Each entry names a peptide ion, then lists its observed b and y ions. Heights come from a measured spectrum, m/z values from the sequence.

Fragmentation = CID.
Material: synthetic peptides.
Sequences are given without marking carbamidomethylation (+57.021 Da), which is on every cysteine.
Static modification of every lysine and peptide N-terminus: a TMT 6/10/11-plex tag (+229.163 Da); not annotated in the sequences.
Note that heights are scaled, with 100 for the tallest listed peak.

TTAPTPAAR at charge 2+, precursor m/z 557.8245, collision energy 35
175.119 <31.0> y_1+
246.156 <3.0> y_2+
258.150 <2.0> y_5++
317.193 <1.0> y_3+
331.218 <36.0> b_1+
342.195 <4.0> y_7++
392.719 <2.0> y_8++
414.246 <27.0> y_4+
432.266 <37.0> b_2+
503.303 <85.0> b_3+
515.294 <9.0> y_5+
600.355 <4.0> b_4+
612.346 <89.0> y_6+
683.383 <61.0> y_7+
701.403 <100.0> b_5+
784.431 <86.0> y_8+
798.456 <1.0> b_6+
869.493 <36.0> b_7+
940.530 <53.0> b_8+

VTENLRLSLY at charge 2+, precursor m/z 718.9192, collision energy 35
295.165 <4.8> y_2+
329.239 <32.3> b_1+
430.286 <16.1> b_2+
471.782 <62.9> b_6++
528.324 <12.9> b_7++
554.803 <9.7> y_9++
559.329 <38.7> b_3+
571.840 <54.8> b_8++
628.382 <61.3> b_9++
651.382 <9.7> y_5+
673.372 <48.4> b_4+
764.466 <11.3> y_6+
786.456 <33.9> b_5+
878.509 <45.2> y_7+
942.557 <3.2> b_6+
1007.552 <17.7> y_8+
1055.641 <1.6> b_7+
1108.600 <100.0> y_9+
1142.673 <4.8> b_8+

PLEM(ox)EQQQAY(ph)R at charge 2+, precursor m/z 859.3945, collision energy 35
418.149 <16.0> y_2+
440.307 <37.0> b_2+
489.186 <22.0> y_3+
569.350 <100.0> b_3+
575.223 <3.0> y_8++
617.244 <5.0> y_4+
639.745 <2.0> y_9++
696.287 <2.0> y_10++
716.385 <21.0> b_4+
745.303 <7.0> y_5+
845.428 <49.0> b_5+
873.361 <5.0> y_6+
973.486 <29.0> b_6+
1002.404 <12.0> y_7+
1101.545 <30.0> b_7+
1149.439 <40.0> y_8+
1229.603 <27.0> b_8+
1278.482 <9.0> y_9+
1300.641 <18.0> b_9+
1391.566 <5.0> y_10+
1543.670 <24.0> b_10+

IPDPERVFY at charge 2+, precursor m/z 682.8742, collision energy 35
343.254 <14.0> b_1+
469.269 <2.0> b_6++
518.803 <1.0> b_7++
555.334 <73.0> b_3+
584.319 <4.0> y_4+
592.337 <3.0> b_8++
781.429 <2.0> b_5+
810.414 <100.0> y_6+
1022.494 <25.0> y_8+

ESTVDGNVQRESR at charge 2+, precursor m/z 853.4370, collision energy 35
262.151 <3.5> y_2+
359.213 <4.7> b_1+
391.194 <2.4> y_3+
446.245 <1.2> b_2+
473.247 <5.9> y_8++
530.760 <2.4> y_9++
547.295 <4.7> y_4+
646.361 <3.5> b_4+
658.344 <2.4> b_10++
674.334 <18.8> y_12++
675.353 <11.8> y_5+
722.865 <2.4> b_11++
761.388 <100.0> b_5+
766.381 <44.7> b_12++
774.422 <15.3> y_6+
818.409 <3.5> b_6+
932.452 <2.4> b_7+
945.486 <71.8> y_8+
1031.521 <5.9> b_8+
1159.581 <2.4> y_10+
1444.723 <7.1> b_11+
1531.755 <12.9> b_12+